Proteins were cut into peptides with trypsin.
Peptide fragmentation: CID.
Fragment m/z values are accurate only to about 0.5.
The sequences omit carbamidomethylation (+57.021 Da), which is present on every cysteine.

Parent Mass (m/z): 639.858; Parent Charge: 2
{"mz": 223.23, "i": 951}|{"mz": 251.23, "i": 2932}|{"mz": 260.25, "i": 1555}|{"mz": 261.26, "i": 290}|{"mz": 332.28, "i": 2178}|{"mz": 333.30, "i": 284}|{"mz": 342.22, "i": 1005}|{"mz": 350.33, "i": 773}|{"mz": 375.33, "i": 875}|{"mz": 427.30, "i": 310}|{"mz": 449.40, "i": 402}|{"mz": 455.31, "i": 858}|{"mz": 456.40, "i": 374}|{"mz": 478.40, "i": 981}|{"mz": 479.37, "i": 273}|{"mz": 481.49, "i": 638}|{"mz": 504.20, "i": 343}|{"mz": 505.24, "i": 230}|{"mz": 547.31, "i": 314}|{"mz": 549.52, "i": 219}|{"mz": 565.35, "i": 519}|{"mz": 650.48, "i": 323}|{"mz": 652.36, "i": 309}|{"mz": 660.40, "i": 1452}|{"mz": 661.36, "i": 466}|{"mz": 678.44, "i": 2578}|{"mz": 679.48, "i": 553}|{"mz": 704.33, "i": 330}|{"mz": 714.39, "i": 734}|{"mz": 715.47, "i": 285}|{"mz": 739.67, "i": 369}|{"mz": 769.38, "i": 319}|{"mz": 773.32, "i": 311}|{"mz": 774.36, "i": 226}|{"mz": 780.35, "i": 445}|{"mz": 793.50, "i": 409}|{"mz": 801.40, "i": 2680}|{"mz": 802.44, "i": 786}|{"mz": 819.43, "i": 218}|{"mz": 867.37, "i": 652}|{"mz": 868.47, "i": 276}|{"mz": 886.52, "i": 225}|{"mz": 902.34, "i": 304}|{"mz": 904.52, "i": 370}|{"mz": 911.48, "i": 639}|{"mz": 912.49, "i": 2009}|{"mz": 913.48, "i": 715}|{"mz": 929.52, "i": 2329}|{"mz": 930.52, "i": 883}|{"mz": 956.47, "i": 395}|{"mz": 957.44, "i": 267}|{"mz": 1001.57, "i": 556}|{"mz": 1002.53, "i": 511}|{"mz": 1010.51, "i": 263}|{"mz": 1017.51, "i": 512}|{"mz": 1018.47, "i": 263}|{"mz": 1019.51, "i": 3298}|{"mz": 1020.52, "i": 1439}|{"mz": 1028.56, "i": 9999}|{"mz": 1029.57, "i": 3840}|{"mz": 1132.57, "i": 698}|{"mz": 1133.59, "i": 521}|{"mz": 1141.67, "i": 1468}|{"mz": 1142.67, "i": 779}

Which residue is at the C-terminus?
K (lysine).

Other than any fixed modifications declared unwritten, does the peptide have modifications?
Nope.

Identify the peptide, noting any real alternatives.
HLVQSLPEDLK (prob. 0.99)

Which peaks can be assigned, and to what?
mz,ion
1028.56,y9
1029.57,y9 13C
1019.51,b9
251.23,b2
801.40,y7
678.44,b6
929.52,y8
332.28,b3-H2O
912.49,y8-NH3
260.25,y2
1141.67,y10
660.40,b6-H2O
1020.52,b9 13C
478.40,b4
223.23,a2
930.52,y8 13C
375.33,y3
802.44,y7 13C
1142.67,y10 13C
350.33,b3
714.39,y6
913.48,y8-NH3 13C
1132.57,b10
911.48,y8-H2O
1001.57,b9-H2O
679.48,b6 13C
1133.59,b10 13C
565.35,b5
904.52,b8
504.20,y4
547.31,b5-H2O
715.47,y6 13C
479.37,b4 13C
1010.51,y9-H2O
886.52,b8-H2O

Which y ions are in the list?
y2, y3, y4, y6, y7, y8, y9 and y10.

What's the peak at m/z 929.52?
For m/z 929.52, the assignment is y8: the last 8 residues (QSLPEDLK), charge 1+.